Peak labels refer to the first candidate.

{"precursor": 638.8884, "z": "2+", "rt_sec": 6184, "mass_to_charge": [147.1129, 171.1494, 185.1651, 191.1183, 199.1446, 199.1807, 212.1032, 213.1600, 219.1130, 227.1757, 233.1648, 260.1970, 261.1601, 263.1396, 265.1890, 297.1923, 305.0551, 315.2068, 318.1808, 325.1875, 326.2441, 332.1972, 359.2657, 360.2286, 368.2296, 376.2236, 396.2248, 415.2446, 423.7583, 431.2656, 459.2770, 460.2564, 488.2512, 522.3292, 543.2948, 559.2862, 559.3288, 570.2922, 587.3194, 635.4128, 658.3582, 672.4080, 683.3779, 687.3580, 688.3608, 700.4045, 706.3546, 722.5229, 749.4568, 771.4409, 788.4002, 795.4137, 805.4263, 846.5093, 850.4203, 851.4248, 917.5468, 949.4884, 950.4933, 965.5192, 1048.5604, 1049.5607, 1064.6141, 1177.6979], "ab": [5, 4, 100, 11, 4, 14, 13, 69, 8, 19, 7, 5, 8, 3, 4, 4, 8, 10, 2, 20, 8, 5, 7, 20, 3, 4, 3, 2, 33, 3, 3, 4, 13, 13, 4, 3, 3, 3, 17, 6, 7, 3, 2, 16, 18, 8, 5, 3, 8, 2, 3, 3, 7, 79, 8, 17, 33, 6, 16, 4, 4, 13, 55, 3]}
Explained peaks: 147.1129 y1+, 260.1970 y2+, 359.2657 y3+, 522.3292 y4+, 635.4128 y5+, 749.4568 y6+, 846.5093 y7+, 423.7583 y7++, 917.5468 y8+, 459.2770 y8++, 1064.6141 y9+, 1177.6979 y10+, 213.1600 b2+, 360.2286 b3+, 431.2656 b4+, 415.2446 y7-NH3++, 185.1651 a2+, 191.1183 int(FA-CO), 212.1032 int(PN), 219.1130 int(FA), 233.1648 int(LF-CO), 261.1601 int(LF), 263.1396 int(YV), 325.1875 int(PNI), 332.1972 int(LFA), 376.2236 int(IYV), 396.2248 int(APNI), 488.2512 int(PNIY), 587.3194 int(PNIYV), 700.4045 int(PNIYVL)
Proposed sequence: VLFAPNIYVLK
P(correct): 99%
Modifications: none; Monoisotopic mass: 1275.7591 Da; Measured neutral mass: 1275.762 Da; Residues whose order the peaks leave open: none

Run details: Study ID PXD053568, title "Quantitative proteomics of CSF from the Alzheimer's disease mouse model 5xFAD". Biological source: Mus musculus. Conditions of this sample: material: cerebrospinal fluid. The proteins were cleaved with trypsin. Fragment spectra were generated by HCD and measured on Q Exactive HF.